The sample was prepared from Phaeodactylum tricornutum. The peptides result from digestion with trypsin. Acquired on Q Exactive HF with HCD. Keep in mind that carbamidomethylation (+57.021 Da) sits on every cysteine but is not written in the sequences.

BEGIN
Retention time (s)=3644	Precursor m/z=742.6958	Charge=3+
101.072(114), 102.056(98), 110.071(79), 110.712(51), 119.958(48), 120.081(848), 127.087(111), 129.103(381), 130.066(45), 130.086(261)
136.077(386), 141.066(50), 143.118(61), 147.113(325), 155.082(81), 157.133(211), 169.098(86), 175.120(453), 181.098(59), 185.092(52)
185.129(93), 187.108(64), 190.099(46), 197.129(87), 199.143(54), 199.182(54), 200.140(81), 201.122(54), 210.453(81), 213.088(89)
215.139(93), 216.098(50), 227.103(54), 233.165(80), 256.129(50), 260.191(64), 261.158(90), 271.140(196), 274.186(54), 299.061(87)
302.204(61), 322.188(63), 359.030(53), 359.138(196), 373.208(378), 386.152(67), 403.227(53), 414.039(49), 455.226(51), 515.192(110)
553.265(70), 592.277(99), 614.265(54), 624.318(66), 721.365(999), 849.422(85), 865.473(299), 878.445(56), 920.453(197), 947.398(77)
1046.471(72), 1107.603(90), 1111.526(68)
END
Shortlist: {"VVSM(ox)PCQEVFLAQPASYQR": "99%"}
PTMs: oxidation on M4; Matched intensity: 44%; Backbone bonds with an ion: 9 of 18; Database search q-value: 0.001
Ion assignments:
- y1 +R, 175.120
- y4 +SYQ, 553.265
- y5 +A, 624.318
- y6 +P, 721.365
- y7 +Q, 849.422
- y8 +A, 920.453
- b2 +VV, 199.143
- b8, 947.398
- b9 +V, 1046.471
- int(PAS), 256.129
- int(PCQ), 386.152
- int(PCQE), 515.192
- int(PCQEV), 614.265
- immonium Q, 101.072
- immonium E, 102.056
- immonium F, 120.081
- immonium Y, 136.077